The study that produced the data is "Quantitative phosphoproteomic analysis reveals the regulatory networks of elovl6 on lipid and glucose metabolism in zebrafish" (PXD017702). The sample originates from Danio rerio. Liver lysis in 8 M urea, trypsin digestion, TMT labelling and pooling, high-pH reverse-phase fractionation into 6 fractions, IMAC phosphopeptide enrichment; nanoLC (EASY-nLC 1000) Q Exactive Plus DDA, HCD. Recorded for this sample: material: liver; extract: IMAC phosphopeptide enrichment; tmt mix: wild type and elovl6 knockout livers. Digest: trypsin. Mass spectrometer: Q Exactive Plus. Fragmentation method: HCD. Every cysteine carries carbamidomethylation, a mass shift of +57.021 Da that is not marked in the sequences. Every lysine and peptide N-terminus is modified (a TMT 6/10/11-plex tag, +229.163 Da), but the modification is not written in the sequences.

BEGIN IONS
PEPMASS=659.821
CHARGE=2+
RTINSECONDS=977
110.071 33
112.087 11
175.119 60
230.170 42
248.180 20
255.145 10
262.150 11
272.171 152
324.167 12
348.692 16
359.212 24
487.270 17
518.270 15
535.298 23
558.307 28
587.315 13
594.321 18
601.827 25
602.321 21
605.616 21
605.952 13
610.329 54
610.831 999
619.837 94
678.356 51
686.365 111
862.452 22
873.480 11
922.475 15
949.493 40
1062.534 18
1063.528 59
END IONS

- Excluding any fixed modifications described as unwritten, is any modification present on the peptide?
  Yes, this peptide carries phosphorylation on S8.

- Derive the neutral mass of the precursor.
  With 1.00728 as the proton mass, (m/z − 1.00728) × 2 = 1317.627 Da.

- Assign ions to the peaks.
  175.119 y1+ +R; 272.171 y2+ +P; 359.212 b1+ +E; 487.270 b3+ +GA; 558.307 b4+ +A; 686.365 b5+ +Q; 255.145 y2-NH3+; 535.298 y5-H3PO4+; 862.452 b7-H2O+; 949.493 b8-H3PO4+; 610.831 prec-H3PO4++; 112.087 R-NH3 immonium; 230.170 tag ion

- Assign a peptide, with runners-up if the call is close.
  EGAAQPPS[+79.9663]PR
Certainty: high
Also possible: none found

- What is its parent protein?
  Prospero homeobox protein 1a isoform X1 (prox1a, A0AC58HM34), residues 192 to 201.